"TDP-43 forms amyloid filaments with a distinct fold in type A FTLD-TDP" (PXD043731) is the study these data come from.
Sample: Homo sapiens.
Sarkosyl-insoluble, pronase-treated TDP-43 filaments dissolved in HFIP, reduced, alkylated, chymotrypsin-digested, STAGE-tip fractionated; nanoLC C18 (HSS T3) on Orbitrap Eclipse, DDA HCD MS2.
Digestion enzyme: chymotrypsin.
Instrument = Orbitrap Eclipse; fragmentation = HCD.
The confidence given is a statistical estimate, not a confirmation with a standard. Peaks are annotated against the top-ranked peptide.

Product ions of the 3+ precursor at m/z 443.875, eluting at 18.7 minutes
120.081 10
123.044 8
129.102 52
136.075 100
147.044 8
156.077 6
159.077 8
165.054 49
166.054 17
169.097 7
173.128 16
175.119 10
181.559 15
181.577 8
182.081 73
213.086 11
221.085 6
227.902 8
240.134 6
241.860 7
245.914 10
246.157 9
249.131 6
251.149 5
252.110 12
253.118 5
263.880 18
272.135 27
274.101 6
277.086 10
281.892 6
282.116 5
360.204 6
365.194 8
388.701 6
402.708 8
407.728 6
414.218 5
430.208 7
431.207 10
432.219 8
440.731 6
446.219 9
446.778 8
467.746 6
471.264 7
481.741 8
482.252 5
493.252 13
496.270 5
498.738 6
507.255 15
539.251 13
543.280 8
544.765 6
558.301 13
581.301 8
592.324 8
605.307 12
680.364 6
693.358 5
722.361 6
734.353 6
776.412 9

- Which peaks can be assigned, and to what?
  Y immonium 136.075 | y1 182.081 | b2 272.135 | b5 558.301 | b10++ 539.251 | b8++ 446.219 | b7++ 402.708 | b9++ 481.741 | b4 430.208 | int DGT 274.101 | b3-H2O++ 156.077 | y2 253.118

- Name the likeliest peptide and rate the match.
  1. RDGTKM(ox)VSADAY (confident, 99%)